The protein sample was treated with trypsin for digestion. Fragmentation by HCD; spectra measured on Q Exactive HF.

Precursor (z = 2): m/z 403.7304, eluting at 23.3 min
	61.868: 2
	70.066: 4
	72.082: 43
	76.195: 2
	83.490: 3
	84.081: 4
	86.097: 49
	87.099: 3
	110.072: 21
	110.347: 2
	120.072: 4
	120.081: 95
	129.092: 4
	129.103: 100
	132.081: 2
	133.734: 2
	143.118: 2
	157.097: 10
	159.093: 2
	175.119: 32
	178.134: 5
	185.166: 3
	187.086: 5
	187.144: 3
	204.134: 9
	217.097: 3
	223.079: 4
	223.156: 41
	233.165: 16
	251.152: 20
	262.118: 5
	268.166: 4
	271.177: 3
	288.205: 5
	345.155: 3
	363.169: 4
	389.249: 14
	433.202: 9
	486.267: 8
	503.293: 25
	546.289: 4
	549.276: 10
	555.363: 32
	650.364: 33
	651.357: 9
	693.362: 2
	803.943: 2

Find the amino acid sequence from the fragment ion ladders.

Precursor: m/z 403.7304; charge: 2+; neutral mass: 805.446 Da.

y ladder as read from the C-terminus, with water plus a proton (19.018) as the base:
y1 175.119: +156.101 = R
y2 288.205: +113.086 = L/I
y3 389.249: +101.044 = T
y4 503.293: +114.044 = N
y5 650.364: +147.071 = F
Interval from the last y ion to the full peptide (MH+): 156.09 = a gap that fits R, or G + V (order open)

What the steps support is [gap 156.09]FNTLR; they leave the rest open. Any L could be I.

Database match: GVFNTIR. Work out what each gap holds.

GV weighs 156.090, for the gap of 156.09.
Total: 805.445 Da calculated, 805.446 Da from the precursor.

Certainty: almost certain, 98%
Fragment assignments: 129.10: a2+; 120.08: Imm-F; 86.10: Imm-L/I; 72.08: Imm-V; 650.36: y5+; 175.12: y1+; 503.29: y4+; 389.25: y3+; 157.10: b2+; 486.27: y4-NH3+; 288.21: y2+; 262.12: int(FN); 363.17: int(FNT); 271.18: y2-NH3+; 87.10: Imm-L/I isotope; 345.16: int(FNT-H2O)